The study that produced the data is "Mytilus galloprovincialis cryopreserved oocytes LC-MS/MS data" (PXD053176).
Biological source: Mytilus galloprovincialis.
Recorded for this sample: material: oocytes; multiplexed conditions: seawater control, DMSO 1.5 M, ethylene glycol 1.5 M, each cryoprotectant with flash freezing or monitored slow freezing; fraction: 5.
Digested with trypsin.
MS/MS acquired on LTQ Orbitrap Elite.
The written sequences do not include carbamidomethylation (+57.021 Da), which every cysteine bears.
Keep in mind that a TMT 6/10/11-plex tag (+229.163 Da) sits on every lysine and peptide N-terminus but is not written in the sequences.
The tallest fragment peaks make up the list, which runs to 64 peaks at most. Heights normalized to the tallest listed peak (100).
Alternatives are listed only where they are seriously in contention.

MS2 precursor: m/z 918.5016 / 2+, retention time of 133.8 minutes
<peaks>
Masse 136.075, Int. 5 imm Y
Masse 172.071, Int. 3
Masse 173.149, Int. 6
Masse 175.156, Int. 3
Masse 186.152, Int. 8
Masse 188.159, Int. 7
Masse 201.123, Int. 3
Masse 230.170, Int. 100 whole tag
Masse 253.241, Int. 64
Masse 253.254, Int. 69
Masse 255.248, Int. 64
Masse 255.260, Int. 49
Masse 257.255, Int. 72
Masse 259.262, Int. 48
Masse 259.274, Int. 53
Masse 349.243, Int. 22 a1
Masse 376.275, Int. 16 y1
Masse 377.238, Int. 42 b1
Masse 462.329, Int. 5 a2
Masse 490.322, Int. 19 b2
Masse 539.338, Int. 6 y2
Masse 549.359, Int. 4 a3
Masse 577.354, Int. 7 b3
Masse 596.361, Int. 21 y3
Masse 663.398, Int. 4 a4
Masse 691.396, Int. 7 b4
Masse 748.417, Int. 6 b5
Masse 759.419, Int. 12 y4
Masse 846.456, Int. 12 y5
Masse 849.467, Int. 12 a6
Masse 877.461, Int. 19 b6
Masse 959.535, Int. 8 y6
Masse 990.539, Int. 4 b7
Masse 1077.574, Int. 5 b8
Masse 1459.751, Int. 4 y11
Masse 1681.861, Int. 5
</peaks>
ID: FLSNGELSYGYK 99%
Molecular formula: C80[13C]8H132N16[15N]2O24
Error: +0.8 ppm
Backbone bonds with an ion: 11 of 11
Precursor neutral mass: 1834.989 Da
Order not shown by the fragments: none